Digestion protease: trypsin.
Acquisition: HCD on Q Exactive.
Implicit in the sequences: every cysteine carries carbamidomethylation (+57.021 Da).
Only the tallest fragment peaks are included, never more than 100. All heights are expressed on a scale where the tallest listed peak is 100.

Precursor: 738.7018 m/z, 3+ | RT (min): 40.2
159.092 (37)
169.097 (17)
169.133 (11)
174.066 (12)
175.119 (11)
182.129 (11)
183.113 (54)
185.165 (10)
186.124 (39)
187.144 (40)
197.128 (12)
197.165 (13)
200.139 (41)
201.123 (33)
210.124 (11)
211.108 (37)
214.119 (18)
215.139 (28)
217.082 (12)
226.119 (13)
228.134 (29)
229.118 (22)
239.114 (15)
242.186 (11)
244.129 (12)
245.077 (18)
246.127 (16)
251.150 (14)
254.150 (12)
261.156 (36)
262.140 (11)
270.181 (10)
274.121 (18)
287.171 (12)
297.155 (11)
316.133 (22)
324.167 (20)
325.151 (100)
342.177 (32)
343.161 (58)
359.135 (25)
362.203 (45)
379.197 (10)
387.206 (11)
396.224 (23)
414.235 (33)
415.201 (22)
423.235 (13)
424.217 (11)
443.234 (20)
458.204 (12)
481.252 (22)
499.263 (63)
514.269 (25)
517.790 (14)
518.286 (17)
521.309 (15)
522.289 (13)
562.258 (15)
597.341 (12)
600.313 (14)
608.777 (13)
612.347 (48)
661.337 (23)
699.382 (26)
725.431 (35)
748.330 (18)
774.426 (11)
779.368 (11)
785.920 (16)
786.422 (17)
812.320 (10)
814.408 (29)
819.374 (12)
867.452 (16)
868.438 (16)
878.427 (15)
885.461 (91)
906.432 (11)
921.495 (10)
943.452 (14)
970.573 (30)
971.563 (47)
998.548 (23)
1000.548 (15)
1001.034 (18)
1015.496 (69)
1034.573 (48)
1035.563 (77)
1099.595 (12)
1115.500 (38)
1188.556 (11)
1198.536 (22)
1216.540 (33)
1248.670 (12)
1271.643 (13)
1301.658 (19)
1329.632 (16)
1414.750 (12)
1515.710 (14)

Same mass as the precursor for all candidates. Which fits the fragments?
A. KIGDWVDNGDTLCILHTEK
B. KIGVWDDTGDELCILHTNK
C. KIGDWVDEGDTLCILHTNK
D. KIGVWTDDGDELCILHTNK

Answer: C
Series b and y, matched ions: 7 for A, 15 for B, 21 for C and 12 for D.

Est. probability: 99%
Annotated peaks: y_7 885.461, y_4 499.263, y_5 612.347, y_3 362.203, b_10 1115.500, imm(W) 159.092, y_2 261.156, y_6 725.431, b_4 414.235, b_11 1216.540, b_7 814.408, b_6 699.382, int(GDW) 359.135, b_4-H2O 396.224, y_8 998.548, b_11-H2O 1198.536, y_4-H2O 481.252, y_7++ 443.234, y_7-NH3 868.438, b_12 1329.632, y_7-H2O 867.452, y_13 1515.710, b_5 600.313, b_8 943.452, b_11++ 608.777, y_11 1271.643, y_2-NH3 244.129, int(GDWV) 458.204, y_9 1099.595, b_2 242.186, a_11 1188.556, int(LCI) 387.206